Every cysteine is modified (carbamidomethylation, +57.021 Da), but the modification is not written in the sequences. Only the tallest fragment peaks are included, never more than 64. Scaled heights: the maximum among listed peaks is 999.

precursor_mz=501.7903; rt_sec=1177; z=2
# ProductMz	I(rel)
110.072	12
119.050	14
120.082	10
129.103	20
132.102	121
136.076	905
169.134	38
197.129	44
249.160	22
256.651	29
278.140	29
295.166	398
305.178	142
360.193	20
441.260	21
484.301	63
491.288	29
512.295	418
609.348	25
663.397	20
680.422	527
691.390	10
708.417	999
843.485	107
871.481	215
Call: RVGAGAPVYL
How sure: very strong
Modified residues: none | Molecular formula: C46H75N13O12 | Share of listed intensity explained: 97% | Cleavages seen: 5 of 9 | Termini: one end was not made by the enzyme
Marked peaks:
132.102 → y1
295.166 → y2
491.288 → y4
441.260 → b5
512.295 → b6
256.651 → b6^2+
609.348 → b7
305.178 → b7^2+
708.417 → b8
871.481 → b9
691.390 → b8-17
484.301 → a6
680.422 → a8
843.485 → a9
169.134 → PV-28 internal
197.129 → PV internal
360.193 → PVY internal
136.076 → imm Y

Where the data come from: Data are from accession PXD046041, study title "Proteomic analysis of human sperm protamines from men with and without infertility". Origin (species): Homo sapiens. Conditions of this sample: material: sperm; extract: acid-extracted protamines, gel bands of protamine 1 and 2. Digestion enzyme: chymotrypsin. Acquisition was done on Orbitrap Fusion Lumos.